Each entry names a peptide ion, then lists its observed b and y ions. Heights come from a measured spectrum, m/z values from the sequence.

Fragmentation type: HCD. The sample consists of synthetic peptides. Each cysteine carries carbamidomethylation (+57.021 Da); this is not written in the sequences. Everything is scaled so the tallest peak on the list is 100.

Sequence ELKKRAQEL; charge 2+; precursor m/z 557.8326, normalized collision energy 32
<peaks>
243.134 / 32 "b(2)"
427.764 / 28 "b(7)++"
436.769 / 70 "y(7)++"
492.285 / 91 "b(8)++"
493.311 / 45 "y(8)++"
616.341 / 31 "y(5)"
744.436 / 100 "y(6)"
854.521 / 16 "b(7)"
872.531 / 79 "y(7)"
</peaks>

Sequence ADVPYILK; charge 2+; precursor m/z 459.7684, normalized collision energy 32
<peaks>
147.113 / 18 "y(1)"
187.071 / 33 "b(2)"
260.197 / 31 "y(2)"
286.140 / 6 "b(3)"
317.202 / 30 "y(5)++"
366.736 / 4 "y(6)++"
373.281 / 21 "y(3)"
536.344 / 14 "y(4)"
633.397 / 100 "y(5)"
732.465 / 12 "y(6)"
847.492 / 5 "y(7)"
</peaks>

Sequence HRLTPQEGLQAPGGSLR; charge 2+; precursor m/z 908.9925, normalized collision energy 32
<peaks>
175.119 / 100 "y(1)"
288.203 / 11 "y(2)"
294.167 / 66 "b(2)"
375.235 / 4 "y(3)"
407.251 / 12 "b(3)"
432.257 / 6 "y(4)"
460.241 / 6 "b(8)++"
489.278 / 3 "y(5)"
508.299 / 28 "b(4)"
516.783 / 4 "b(9)++"
580.812 / 9 "b(10)++"
586.331 / 45 "y(6)"
616.331 / 7 "b(11)++"
655.347 / 4 "y(13)++"
657.368 / 22 "y(7)"
721.879 / 4 "b(14)++"
733.410 / 8 "b(6)"
765.395 / 6 "b(15)++"
785.426 / 13 "y(8)"
821.937 / 4 "b(16)++"
840.463 / 16 "y(16)++"
862.453 / 68 "b(7)"
898.510 / 4 "y(9)"
919.474 / 7 "b(8)"
955.532 / 69 "y(10)"
1032.558 / 10 "b(9)"
1084.575 / 11 "y(11)"
1160.617 / 18 "b(10)"
1231.654 / 36 "b(11)"
1309.686 / 66 "y(13)"
1385.728 / 3 "b(13)"
1410.734 / 22 "y(14)"
1523.818 / 43 "y(15)"
</peaks>

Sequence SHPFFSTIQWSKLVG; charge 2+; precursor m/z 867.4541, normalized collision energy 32
<peaks>
175.108 / 1 "y(2)"
225.098 / 100 "b(2)"
322.151 / 5 "b(3)"
416.287 / 5 "y(4)"
469.219 / 5 "b(4)"
503.319 / 4 "y(5)"
616.288 / 7 "b(5)"
616.298 / 7 "b(10)++"
689.398 / 1 "y(6)"
703.320 / 2 "b(6)"
780.404 / 7 "b(13)++"
804.367 / 1 "b(7)"
817.457 / 2 "y(7)"
917.452 / 6 "b(8)"
1045.510 / 13 "b(9)"
1118.620 / 1 "y(10)"
1231.589 / 5 "b(10)"
1509.810 / 11 "y(13)"
</peaks>

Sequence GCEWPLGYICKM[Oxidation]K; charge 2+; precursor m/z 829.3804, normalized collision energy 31
<peaks>
147.113 / 11 "y(1)"
218.059 / 48 "b(2)"
294.148 / 7 "y(2)"
347.102 / 100 "b(3)"
533.181 / 7 "b(4)"
563.293 / 32 "y(9)++"
582.274 / 9 "y(4)"
656.333 / 12 "y(10)++"
915.443 / 29 "y(7)"
1028.527 / 9 "y(8)"
1125.579 / 90 "y(9)"
</peaks>

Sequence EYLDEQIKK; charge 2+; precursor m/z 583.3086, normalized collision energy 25
<peaks>
147.113 / 35 "y(1)"
275.208 / 30 "y(2)"
293.113 / 62 "b(2)"
323.200 / 3 "y(5)++"
380.714 / 9 "y(6)++"
388.292 / 10 "y(3)"
406.197 / 6 "b(3)"
437.256 / 48 "y(7)++"
516.350 / 18 "y(4)"
518.787 / 43 "y(8)++"
521.224 / 7 "b(4)"
645.393 / 49 "y(5)"
650.267 / 3 "b(5)"
760.420 / 91 "y(6)"
778.325 / 6 "b(6)"
873.504 / 100 "y(7)"
891.409 / 9 "b(7)"
1019.504 / 5 "b(8)"
1036.567 / 4 "y(8)"
</peaks>

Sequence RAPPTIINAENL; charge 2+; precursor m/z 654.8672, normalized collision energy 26
<peaks>
132.102 / 6 "y(1)"
228.146 / 19 "b(2)"
246.145 / 49 "y(2)"
318.695 / 4 "b(6)++"
325.198 / 3 "b(3)"
375.187 / 9 "y(3)"
375.237 / 30 "b(7)++"
422.251 / 1 "b(4)"
432.259 / 36 "b(8)++"
446.225 / 6 "y(4)"
467.777 / 71 "b(9)++"
523.299 / 15 "b(5)"
532.298 / 20 "b(10)++"
560.267 / 8 "y(5)"
589.320 / 12 "b(11)++"
636.383 / 93 "b(6)"
673.352 / 8 "y(6)"
749.467 / 84 "b(7)"
863.510 / 45 "b(8)"
934.547 / 38 "b(9)"
1063.589 / 100 "b(10)"
1081.589 / 13 "y(10)"
1177.632 / 11 "b(11)"
</peaks>

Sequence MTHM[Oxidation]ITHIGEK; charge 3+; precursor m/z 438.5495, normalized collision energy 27
<peaks>
147.113 / 18 "y(1)"
167.092 / 1 "y(3)++"
223.634 / 1 "y(4)++"
233.095 / 18 "b(2)"
276.155 / 4 "y(2)"
292.164 / 11 "y(5)++"
333.177 / 32 "y(3)"
342.687 / 5 "y(6)++"
366.164 / 3 "b(6)++"
370.154 / 7 "b(3)"
399.229 / 3 "y(7)++"
434.694 / 18 "b(7)++"
446.261 / 36 "y(4)"
472.747 / 19 "y(8)++"
491.236 / 5 "b(8)++"
517.190 / 5 "b(4)"
519.747 / 7 "b(9)++"
541.277 / 100 "y(9)++"
583.320 / 23 "y(5)"
584.268 / 14 "b(10)++"
591.800 / 65 "y(10)++"
630.274 / 3 "b(5)"
684.367 / 14 "y(6)"
731.321 / 5 "b(6)"
797.452 / 12 "y(7)"
868.380 / 3 "b(7)"
944.487 / 14 "y(8)"
</peaks>

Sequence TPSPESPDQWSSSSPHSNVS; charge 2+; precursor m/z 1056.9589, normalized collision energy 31
<peaks>
199.108 / 90 "b(2)"
205.118 / 3 "y(2)"
286.140 / 47 "b(3)"
319.161 / 1 "y(3)"
383.193 / 6 "b(4)"
406.193 / 3 "y(4)"
512.235 / 34 "b(5)"
543.252 / 27 "y(5)"
599.267 / 41 "b(6)"
640.305 / 100 "y(6)"
727.337 / 23 "y(7)"
757.829 / 7 "y(14)++"
801.345 / 8 "y(15)++"
811.347 / 20 "b(8)"
814.369 / 15 "y(8)"
854.366 / 16 "b(16)++"
897.882 / 13 "b(17)++"
901.401 / 20 "y(9)"
914.393 / 34 "y(17)++"
939.405 / 11 "b(9)"
954.903 / 20 "b(18)++"
957.909 / 11 "y(18)++"
988.433 / 39 "y(10)"
1004.438 / 15 "b(19)++"
1006.435 / 6 "y(19)++"
1125.485 / 6 "b(10)"
1174.512 / 19 "y(11)"
1212.517 / 4 "b(11)"
1302.571 / 8 "y(12)"
1386.581 / 2 "b(13)"
1417.598 / 3 "y(13)"
1473.613 / 6 "b(14)"
1514.651 / 32 "y(14)"
1601.683 / 10 "y(15)"
1730.725 / 2 "y(16)"
1827.778 / 6 "y(17)"
1914.810 / 2 "y(18)"
</peaks>

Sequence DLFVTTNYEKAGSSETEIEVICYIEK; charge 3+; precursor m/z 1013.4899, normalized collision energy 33
<peaks>
147.113 / 22 "y(1)"
229.118 / 73 "b(2)"
276.155 / 27 "y(2)"
376.187 / 100 "b(3)"
389.239 / 26 "y(3)"
552.303 / 24 "y(4)"
712.333 / 47 "y(5)"
825.417 / 39 "y(6)"
924.486 / 29 "y(7)"
1053.529 / 45 "y(8)"
1166.613 / 24 "y(9)"
1282.607 / 17 "y(22)++"
1282.631 / 17 "b(11)"
1756.831 / 12 "y(15)"
</peaks>

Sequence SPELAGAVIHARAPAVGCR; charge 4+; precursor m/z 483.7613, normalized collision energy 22
<peaks>
175.119 / 2 "y(1)"
185.092 / 25 "b(2)"
314.135 / 18 "b(3)"
365.526 / 10 "y(10)+++"
403.221 / 10 "y(11)+++"
425.239 / 2 "b(13)+++"
427.219 / 10 "b(4)"
436.244 / 9 "y(12)+++"
457.589 / 10 "b(14)+++"
459.923 / 6 "y(13)+++"
478.930 / 56 "y(14)+++"
479.256 / 100 "y(9)++"
498.256 / 7 "b(5)"
502.609 / 94 "y(15)+++"
514.291 / 4 "b(16)+++"
540.303 / 46 "y(16)+++"
547.785 / 34 "y(10)++"
583.318 / 56 "y(17)+++"
604.327 / 15 "y(11)++"
615.669 / 8 "y(18)+++"
653.862 / 6 "y(12)++"
659.329 / 3 "y(6)"
689.380 / 4 "y(13)++"
717.891 / 13 "y(14)++"
725.383 / 6 "b(8)"
753.410 / 12 "y(15)++"
809.952 / 3 "y(16)++"
</peaks>

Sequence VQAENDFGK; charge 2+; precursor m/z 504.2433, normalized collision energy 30
<peaks>
147.113 / 6 "y(1)"
204.134 / 9 "y(2)"
228.134 / 41 "b(2)"
299.171 / 5 "b(3)"
351.203 / 17 "y(3)"
390.680 / 1 "y(7)++"
454.709 / 7 "y(8)++"
466.230 / 6 "y(4)"
580.273 / 13 "y(5)"
657.284 / 1 "b(6)"
709.315 / 13 "y(6)"
780.352 / 100 "y(7)"
908.411 / 7 "y(8)"
</peaks>

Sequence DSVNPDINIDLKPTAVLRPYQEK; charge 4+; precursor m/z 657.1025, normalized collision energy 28
<peaks>
147.113 / 3 "y(1)"
203.066 / 9 "b(2)"
276.155 / 1 "y(2)"
302.135 / 5 "b(3)"
416.178 / 8 "b(4)"
514.972 / 2 "y(13)+++"
553.314 / 12 "y(14)+++"
629.023 / 3 "y(16)+++"
651.364 / 12 "y(11)++"
666.718 / 6 "y(17)+++"
705.060 / 7 "y(18)+++"
715.412 / 1 "y(12)++"
737.411 / 100 "y(19)+++"
741.399 / 2 "b(20)+++"
771.954 / 3 "y(13)++"
775.425 / 42 "y(20)+++"
808.448 / 4 "y(21)+++"
820.431 / 3 "y(6)"
829.467 / 8 "y(14)++"
933.515 / 1 "y(7)"
943.031 / 7 "y(16)++"
999.573 / 3 "y(17)++"
1057.086 / 1 "y(18)++"
1301.721 / 2 "y(11)"
</peaks>